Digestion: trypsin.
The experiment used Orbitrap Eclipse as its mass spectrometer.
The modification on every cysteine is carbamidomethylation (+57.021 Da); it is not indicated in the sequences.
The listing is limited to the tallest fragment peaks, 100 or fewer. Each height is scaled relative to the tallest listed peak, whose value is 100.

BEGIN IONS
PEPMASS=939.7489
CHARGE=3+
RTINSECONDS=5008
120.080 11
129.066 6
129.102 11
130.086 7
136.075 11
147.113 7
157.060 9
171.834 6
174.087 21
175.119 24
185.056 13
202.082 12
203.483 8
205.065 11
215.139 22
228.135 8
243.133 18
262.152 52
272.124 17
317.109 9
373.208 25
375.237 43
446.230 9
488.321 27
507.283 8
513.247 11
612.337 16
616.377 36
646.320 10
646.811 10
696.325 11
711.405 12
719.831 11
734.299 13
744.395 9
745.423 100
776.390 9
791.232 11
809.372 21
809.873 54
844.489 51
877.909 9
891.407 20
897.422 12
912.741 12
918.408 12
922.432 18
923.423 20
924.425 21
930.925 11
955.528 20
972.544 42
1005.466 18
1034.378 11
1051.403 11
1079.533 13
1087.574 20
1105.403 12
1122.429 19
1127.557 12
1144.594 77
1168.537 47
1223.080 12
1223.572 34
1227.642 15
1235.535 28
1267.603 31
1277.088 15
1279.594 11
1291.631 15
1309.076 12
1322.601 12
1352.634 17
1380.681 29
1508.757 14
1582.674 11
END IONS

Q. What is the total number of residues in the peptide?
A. Length: 25 residues.

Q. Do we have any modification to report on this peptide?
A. Yes, the peptide has oxidation on M14 and oxidation on M15.

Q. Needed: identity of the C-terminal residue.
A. Arginine (R).

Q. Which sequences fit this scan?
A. NSDDNDFKDALSGM[Oxidation]M[Oxidation]GDQVEQLLSR
How sure: near certain

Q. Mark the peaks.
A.
y1	175.119
y2	262.152
y3	375.237
y4	488.321
y5	616.377
y6	745.423
y6++	373.208
y7	844.489
y8	972.544
y9	1087.574
y10	1144.594
y11	1291.631
y11++	646.320
y12++	719.831
b2	202.082
b3	317.109
b9	1051.403
b10	1122.429
b11	1235.535
y8-NH3	955.528
y10-NH3	1127.557
b2-NH3	185.056
b9-NH3	1034.378
b10-NH3	1105.403
a2	174.087
internal GM[Oxidation]	205.065
internal QV	228.135
F immonium	120.080